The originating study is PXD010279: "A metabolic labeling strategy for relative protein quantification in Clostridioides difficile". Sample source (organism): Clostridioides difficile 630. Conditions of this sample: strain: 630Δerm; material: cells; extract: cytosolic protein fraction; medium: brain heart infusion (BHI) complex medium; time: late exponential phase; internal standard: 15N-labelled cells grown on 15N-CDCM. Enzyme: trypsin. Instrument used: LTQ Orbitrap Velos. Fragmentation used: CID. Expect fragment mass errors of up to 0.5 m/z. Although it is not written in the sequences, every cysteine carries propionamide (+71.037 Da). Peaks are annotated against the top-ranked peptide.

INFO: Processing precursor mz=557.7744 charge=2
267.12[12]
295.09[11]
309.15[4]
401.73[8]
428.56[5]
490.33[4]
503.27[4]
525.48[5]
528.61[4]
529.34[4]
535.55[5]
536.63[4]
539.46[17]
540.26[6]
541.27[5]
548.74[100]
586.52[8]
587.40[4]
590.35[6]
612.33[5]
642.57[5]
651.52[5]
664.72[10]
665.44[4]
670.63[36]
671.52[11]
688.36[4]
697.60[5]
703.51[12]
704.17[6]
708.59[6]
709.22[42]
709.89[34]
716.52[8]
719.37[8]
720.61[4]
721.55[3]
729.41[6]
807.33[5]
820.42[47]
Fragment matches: y5 at 503.27 | y6 at 590.35 | y7 at 719.37 | y8 at 820.42 | b2 at 295.09 | b5 at 612.33 | y8-H2O++ at 401.73 | a2 at 267.12 | parent-H2O++ at 548.74
Candidates, best first:
1. FFTESGGLEK	0.90
PTMs: none
Elemental formula: C51H75N11O17
Calculated mass: 1113.5342 Da
Precursor error: +0.0 ppm
Order taken from the database: G6-K10